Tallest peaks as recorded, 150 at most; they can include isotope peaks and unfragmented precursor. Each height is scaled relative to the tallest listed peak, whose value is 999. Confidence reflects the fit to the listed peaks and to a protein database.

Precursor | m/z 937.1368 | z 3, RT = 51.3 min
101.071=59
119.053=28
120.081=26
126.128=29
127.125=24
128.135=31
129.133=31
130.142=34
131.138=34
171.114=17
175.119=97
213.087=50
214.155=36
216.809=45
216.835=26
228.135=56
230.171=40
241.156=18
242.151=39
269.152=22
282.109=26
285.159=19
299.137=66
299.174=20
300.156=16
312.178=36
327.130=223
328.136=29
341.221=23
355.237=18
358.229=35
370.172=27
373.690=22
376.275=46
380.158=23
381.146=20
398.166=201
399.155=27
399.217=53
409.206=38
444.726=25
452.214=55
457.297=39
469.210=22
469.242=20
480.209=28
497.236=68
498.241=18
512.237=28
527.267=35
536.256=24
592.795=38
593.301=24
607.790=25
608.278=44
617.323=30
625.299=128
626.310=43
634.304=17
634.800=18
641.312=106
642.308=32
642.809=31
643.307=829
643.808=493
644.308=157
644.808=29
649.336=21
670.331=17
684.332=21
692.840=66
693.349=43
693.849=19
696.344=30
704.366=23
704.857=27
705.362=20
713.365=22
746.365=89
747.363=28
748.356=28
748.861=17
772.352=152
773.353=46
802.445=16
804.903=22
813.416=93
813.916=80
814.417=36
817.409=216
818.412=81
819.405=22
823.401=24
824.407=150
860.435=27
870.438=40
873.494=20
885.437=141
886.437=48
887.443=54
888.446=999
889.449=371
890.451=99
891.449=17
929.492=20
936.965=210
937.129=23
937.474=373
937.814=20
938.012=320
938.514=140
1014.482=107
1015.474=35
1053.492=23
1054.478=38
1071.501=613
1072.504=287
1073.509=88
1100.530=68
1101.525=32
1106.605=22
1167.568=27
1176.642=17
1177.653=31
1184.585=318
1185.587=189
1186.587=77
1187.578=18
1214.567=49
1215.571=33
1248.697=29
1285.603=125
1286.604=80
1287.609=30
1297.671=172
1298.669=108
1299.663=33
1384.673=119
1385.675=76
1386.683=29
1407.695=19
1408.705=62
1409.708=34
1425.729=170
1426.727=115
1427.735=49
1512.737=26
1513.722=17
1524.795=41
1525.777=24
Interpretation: (+229.16)-QVC(+57.02)EAAPDNAVQLLGELMNQSHR
Posterior probability: 0.99
Modified residues: a TMT 6/10/11-plex tag on the N-terminus and carbamidomethylation on C3; Formula: C114[13C]4H194N35[15N]O39S2; Precursor mass error: +1.3 ppm; Matched intensity: 62%; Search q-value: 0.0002; Protein's organism: Rattus norvegicus; Measured neutral mass: 2808.389 Da; Order not shown by the fragments: P7-D8, Q20-S21
Assignments: 175.119 is y1, 312.178 is y2, 527.267 is y4, 641.312 is y5, 772.352 is y6, 885.437 is y7, 1014.482 is y8, 1071.501 is y9, 536.256 is y9^2, 1184.585 is y10, 592.795 is y10^2, 1297.671 is y11, 649.336 is y11^2, 1425.729 is y12, 713.365 is y12^2, 1524.795 is y13, 358.229 is b1, 457.297 is b2, 617.323 is b3, 746.365 is b4, 817.409 is b5, 888.446 is b6, 1100.530 is b8, 1214.567 is b9, 1285.603 is b10, 1384.673 is b11, 1512.737 is b12, 1053.492 is y9-18, 1054.478 is y9-17, 1167.568 is y10-17, 1408.705 is y12-17, 704.366 is y12-18^2, 704.857 is y12-17^2, 870.438 is b6-18, 171.114 is internal-AV, 213.087 is internal-PD, 214.155 is internal-QL-28, 228.135 is internal-VQ, 242.151 is internal-QL, 299.174 is internal-AVQ, 300.156 is internal-LGE, 327.130 is internal-PDN, 341.221 is internal-VQL, 355.237 is internal-QLL, 398.166 is internal-APDN, 497.236 is internal-PDNAV, 625.299 is internal-PDNAVQ, 101.071 is Q immonium, 230.171 is intact tag, 126.128 is reporter, 127.125 is reporter, 128.135 is reporter, 129.133 is reporter, 130.142 is reporter, 131.138 is reporter, 328.136 is internal-PDN isotope, 498.241 is internal-PDNAV isotope, 593.301 is y10^2 isotope, 705.362 is y12-17^2 isotope, 747.363 is b4 isotope, 773.353 is y6 isotope, 818.412 is b5 isotope, 886.437 is y7 isotope, 887.443 is y7 2nd isotope, 889.449 is b6 isotope, 890.451 is b6 2nd isotope, 891.449 is b6 3rd isotope, 1072.504 is y9 isotope, 1073.509 is y9 2nd isotope, 1101.525 is b8 isotope, 1185.587 is y10 isotope, 1186.587 is y10 2nd isotope, 1215.571 is b9 isotope, 1286.604 is b10 isotope, 1287.609 is b10 2nd isotope, 1298.669 is y11 isotope, 1299.663 is y11 2nd isotope, 1385.675 is b11 isotope, 1386.683 is b11 2nd isotope, 1409.708 is y12-17 isotope, 1426.727 is y12 isotope, 1427.735 is y12 2nd isotope

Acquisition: Taxon: Rattus norvegicus. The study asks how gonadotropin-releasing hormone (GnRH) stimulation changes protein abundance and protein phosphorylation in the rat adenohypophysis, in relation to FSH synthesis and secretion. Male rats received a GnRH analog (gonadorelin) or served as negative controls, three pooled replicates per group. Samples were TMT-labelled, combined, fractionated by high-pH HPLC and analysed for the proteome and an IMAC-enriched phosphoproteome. Proteins were cut into peptides with trypsin. Fragmentation was carried out by HCD, with Q Exactive HF as the instrument.